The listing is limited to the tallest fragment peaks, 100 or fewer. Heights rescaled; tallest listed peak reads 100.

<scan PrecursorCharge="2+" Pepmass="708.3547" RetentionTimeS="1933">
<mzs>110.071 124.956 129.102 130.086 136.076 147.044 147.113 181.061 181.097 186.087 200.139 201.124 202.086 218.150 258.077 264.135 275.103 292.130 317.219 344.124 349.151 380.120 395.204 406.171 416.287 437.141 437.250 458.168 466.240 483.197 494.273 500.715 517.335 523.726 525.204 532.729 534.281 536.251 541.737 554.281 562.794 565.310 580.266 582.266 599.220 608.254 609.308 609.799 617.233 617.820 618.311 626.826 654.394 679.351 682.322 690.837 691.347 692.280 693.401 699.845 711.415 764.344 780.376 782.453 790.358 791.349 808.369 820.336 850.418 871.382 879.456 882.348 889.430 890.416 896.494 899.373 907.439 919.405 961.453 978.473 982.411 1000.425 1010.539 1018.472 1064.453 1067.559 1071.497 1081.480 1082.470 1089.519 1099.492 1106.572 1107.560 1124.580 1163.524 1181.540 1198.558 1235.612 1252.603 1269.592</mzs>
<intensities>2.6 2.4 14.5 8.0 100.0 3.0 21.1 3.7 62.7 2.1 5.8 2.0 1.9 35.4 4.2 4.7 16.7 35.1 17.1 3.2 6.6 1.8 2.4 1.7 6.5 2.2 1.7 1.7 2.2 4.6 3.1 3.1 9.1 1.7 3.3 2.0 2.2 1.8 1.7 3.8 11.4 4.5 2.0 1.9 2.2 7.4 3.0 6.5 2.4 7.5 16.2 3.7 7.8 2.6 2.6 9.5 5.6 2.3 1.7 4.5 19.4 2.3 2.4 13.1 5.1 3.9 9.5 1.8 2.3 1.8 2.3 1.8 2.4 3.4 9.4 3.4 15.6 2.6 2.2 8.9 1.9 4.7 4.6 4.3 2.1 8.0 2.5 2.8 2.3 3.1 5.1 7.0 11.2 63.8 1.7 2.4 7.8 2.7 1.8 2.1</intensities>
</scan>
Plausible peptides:
1. YQGGNNAGHTVVAK [99%]
Formula: C60H94N20O20
Calculated monoisotopic mass: 1414.6953 Da
Explained intensity: 70%
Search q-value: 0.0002
Order not shown by the fragments: none
Assigned peaks: 110.071: immonium H | 129.102: y1-H2O | 130.086: y1-NH3 | 136.076: immonium Y | 147.113: y1 | 186.087: int QG | 200.139: y2-H2O | 201.124: y2-NH3 | 218.150: y2 | 264.135: a2 | 275.103: b2-NH3 | 292.130: b2 | 317.219: y3 | 349.151: b3 | 395.204: int GHTV | 406.171: b4 | 416.287: y4 | 437.250: int HTVV | 500.715: b10++ | 517.335: y5 | 534.281: y11++ | 541.737: b11-NH3++ | 554.281: y12-NH3++ | 562.794: y12++ | 617.233: b6-NH3 | 617.820: y13-H2O++ | 618.311: y13-NH3++ | 626.826: y13++ | 654.394: y6 | 693.401: y7-H2O | 699.845: precursor-NH3++ | 711.415: y7 | 782.453: y8 | 871.382: a9 | 882.348: b9-NH3 | 896.494: y9 | 899.373: b9 | 982.411: b10-H2O | 1000.425: b10 | 1010.539: y10 | 1067.559: y11 | 1071.497: a11 | 1081.480: b11-H2O | 1082.470: b11-NH3 | 1099.492: b11 | 1106.572: y12-H2O | 1107.560: y12-NH3 | 1124.580: y12 | 1181.540: b12-NH3 | 1198.558: b12 | 1235.612: y13-NH3 | 1269.592: b13

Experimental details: Digestion of the proteins employed trypsin. Instrument: Orbitrap Exploris 480, HCD.